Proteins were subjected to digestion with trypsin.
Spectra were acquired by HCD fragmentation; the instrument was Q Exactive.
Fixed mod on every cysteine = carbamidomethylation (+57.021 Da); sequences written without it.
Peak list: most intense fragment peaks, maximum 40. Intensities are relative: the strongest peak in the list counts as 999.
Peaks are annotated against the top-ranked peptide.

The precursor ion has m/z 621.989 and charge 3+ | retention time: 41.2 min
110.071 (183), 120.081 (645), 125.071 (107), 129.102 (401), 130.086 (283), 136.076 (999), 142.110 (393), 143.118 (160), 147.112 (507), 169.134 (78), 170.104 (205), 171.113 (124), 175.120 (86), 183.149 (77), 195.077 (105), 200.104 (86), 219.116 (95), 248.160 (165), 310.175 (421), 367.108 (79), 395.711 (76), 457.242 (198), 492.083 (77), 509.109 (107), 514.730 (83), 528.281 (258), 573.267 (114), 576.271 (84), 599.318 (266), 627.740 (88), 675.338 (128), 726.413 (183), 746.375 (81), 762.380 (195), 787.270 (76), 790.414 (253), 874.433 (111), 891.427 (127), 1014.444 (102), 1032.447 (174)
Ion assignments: 129.102 (y1-H2O+), 130.086 (y1-NH3+), 136.076 (Y immonium), 147.112 (y1+), 395.711 (y7++), 576.271 (b5+), 675.338 (b6+), 726.413 (y7-CH4SO+), 746.375 (b7+), 790.414 (y7+), 874.433 (b8+)
Suggested sequence: SPVYEVAQVTPLQAM[+15.9949]SK
How sure: 90%
Other candidates: n/a
Formula: C82H134N20O27S | Calculated mass: 1862.9448 Da | Matched intensity: 39% | Backbone bonds with an ion: 6 of 16